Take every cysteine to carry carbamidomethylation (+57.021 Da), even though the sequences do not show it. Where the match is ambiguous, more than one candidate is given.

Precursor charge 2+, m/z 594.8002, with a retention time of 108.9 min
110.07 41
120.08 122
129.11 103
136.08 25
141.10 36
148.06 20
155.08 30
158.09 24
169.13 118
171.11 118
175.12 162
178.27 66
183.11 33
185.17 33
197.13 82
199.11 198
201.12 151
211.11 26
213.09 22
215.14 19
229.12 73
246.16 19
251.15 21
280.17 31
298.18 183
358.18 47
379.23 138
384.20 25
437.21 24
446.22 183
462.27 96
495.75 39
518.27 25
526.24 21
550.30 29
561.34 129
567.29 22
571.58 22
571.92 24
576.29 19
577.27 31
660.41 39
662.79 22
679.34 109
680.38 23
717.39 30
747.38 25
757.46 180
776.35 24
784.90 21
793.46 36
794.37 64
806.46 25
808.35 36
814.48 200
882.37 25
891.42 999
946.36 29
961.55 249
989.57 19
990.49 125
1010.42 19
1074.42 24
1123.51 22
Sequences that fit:
1. TPVPDEIFDR, 0.99
Calculated mass: 1187.5823 Da
Error: +3.0 ppm
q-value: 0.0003
Protein: Anthranilate synthase (trpE, Q2K5P4)
Order not fixed by the main ion series: T1-P2, F8-D9
Peak identities:
F immonium 120.08
y1-NH3 158.09
internal PV-CO 169.13
a2 171.11
y1 175.12
internal PV 197.13
b2 199.11
internal PD 213.09
b3-H2O 280.17
b3 298.18
y3 437.21
y7 2+ 446.22
y8 2+ 495.75
y4 550.30
y5 679.34
y6 794.37
y7 891.42
y8 990.49

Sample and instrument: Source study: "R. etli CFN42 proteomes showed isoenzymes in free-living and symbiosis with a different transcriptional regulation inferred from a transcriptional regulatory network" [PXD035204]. Species sampled: Rhizobium etli CFN 42. Experimental condition: strain: CFN42; material: bacteroids from root nodules; setting: symbiosis with Phaseolus vulgaris; time: 18 days post-inoculation. Cleavage enzyme: trypsin. Instrument: LTQ; fragmentation: HCD.